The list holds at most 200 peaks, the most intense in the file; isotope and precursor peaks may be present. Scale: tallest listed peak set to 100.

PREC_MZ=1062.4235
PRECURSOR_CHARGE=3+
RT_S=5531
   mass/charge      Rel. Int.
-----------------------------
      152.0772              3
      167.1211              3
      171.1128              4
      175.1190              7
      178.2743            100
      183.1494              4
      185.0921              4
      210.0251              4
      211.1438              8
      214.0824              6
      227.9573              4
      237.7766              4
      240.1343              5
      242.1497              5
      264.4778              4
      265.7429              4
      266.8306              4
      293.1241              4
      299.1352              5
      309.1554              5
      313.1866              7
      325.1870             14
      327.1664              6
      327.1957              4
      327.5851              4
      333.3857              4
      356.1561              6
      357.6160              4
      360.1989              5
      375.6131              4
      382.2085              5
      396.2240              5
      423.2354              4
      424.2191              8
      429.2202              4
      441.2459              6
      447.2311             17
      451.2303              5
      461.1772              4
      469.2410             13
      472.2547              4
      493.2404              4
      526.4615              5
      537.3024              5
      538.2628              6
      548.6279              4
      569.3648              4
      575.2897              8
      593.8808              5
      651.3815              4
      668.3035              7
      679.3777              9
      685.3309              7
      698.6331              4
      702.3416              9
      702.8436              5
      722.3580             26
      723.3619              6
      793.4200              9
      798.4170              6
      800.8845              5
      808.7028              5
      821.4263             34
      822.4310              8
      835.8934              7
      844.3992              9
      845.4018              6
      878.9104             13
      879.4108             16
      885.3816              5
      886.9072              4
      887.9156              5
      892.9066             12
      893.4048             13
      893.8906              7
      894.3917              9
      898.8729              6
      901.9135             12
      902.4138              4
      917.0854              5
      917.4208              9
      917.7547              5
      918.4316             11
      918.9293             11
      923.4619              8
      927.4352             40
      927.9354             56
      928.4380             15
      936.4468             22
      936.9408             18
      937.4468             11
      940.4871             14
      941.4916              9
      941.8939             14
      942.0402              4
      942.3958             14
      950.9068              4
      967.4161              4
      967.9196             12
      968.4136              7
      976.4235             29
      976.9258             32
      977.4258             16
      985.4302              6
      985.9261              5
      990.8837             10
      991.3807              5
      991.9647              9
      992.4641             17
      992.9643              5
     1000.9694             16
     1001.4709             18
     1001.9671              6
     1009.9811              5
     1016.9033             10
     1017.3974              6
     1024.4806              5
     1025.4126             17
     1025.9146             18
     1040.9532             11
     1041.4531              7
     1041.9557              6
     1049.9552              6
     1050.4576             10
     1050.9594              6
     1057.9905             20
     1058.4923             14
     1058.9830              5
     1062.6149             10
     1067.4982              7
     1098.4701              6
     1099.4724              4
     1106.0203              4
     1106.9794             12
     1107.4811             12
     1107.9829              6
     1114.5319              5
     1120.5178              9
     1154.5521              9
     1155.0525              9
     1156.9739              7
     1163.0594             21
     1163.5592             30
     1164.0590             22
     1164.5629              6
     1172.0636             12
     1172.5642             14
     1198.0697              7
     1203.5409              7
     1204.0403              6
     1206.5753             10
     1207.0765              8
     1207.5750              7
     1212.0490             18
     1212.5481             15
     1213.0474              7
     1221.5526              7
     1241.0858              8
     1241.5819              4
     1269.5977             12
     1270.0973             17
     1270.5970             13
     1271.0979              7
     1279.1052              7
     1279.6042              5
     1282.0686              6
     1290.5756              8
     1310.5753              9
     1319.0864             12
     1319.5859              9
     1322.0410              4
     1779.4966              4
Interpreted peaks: y_7 821.4263; y_6 722.3580; y_8 936.4468; y_17-H3PO4^2 isotope 1025.9146; y_4 447.2311; y_17-H3PO4^2 1025.4126; int(PLN) 325.1870; b_10-H3PO4 940.4871; b_6-H3PO4 469.2410; y_8 isotope 937.4468; b_8-H3PO4 679.3777; b_9-H3PO4 793.4200; b_10-H3PO4 isotope 941.4916; y_12-H3PO4^2 702.3416; y_5 575.2897; y_7 isotope 822.4310; b_4 313.1866; y_1 175.1190; y_6 isotope 723.3619; y_3 360.1989; y_12-H3PO4^2 isotope 702.8436; int(AIG) 242.1497; b_5-H2O 382.2085; int(PLNF) 472.2547; y_4-H2O 429.2202
Peptide matches:
1. AAIGSS[+79.9663]PLNFPS[+79.9663]SS[+79.9663]QRQNS[+79.9663]DVFQSQGR 25%
2. AAIGSS[+79.9663]PLNFPSS[+79.9663]S[+79.9663]QRQNS[+79.9663]DVFQSQGR 25%
3. AAIGSS[+79.9663]PLNFPS[+79.9663]S[+79.9663]SQRQNS[+79.9663]DVFQSQGR 15%
4. AAIGS[+79.9663]SPLNFPS[+79.9663]SS[+79.9663]QRQNS[+79.9663]DVFQSQGR 10%
Observed mass: 3184.249 Da

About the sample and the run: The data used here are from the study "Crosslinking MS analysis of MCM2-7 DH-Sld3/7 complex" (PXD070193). The sample derives from Saccharomyces cerevisiae. Experimental condition: run type: fraction series; material: purified MCM2-7 double hexamer-Sld3/Sld7 protein complex; treatment: BS3 crosslinking; dose: 5 mM BS3; extract: tryptic peptides, size exclusion enriched crosslinked peptides; fraction: SEC fraction 10. enzyme=trypsin. Spectrometer: Orbitrap Fusion Lumos.